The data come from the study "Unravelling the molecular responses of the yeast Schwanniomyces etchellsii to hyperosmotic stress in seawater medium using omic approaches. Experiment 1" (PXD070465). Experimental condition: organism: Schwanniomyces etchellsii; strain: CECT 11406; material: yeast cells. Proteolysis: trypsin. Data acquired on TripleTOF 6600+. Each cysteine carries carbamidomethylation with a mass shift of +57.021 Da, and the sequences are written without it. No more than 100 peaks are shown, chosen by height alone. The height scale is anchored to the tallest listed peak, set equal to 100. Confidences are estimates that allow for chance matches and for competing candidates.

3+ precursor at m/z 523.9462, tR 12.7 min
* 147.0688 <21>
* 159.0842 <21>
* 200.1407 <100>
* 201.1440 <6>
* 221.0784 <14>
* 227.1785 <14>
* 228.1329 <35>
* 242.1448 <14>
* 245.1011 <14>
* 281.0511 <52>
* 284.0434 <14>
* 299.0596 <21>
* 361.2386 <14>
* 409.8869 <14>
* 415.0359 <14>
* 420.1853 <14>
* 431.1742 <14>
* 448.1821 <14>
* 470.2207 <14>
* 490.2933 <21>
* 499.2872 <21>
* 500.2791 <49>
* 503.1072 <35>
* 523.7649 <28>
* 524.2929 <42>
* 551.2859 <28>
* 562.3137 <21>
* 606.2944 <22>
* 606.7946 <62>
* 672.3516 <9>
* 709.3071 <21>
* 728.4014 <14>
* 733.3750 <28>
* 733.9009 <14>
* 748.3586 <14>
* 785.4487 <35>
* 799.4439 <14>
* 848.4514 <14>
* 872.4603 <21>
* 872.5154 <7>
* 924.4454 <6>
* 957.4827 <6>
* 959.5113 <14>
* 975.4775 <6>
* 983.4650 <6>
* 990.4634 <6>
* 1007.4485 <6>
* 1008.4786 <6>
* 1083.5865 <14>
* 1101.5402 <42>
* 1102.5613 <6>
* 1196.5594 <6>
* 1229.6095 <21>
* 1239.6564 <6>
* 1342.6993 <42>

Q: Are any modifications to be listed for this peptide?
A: Negative.

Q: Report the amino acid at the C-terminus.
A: K (lysine).

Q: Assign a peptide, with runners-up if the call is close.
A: NLLQQSSTAHETLK [99%]

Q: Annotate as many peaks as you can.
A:
y3	361.2386
y4	490.2933
y7	799.4439
y10	1101.5402
y10(2+)	551.2859
y11	1229.6095
y12	1342.6993
y13(2+)	728.4014
b2	228.1329
b8	872.4603
y11-H2O(2+)	606.2944
y11-NH3(2+)	606.7946
a2	200.1407
int LL	227.1785
a2+i	201.1440

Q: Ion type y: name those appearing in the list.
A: y3, y4, y7, y10, y11, y12 and y13.

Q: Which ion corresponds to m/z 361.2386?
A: m/z 361.2386 is identified as y3, representing the last 3 residues (TLK), charge 1+.

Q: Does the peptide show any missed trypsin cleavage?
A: Count: 0.

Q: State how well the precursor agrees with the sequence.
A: The calculated m/z comes out at 523.9459, for an error of +0.6 ppm.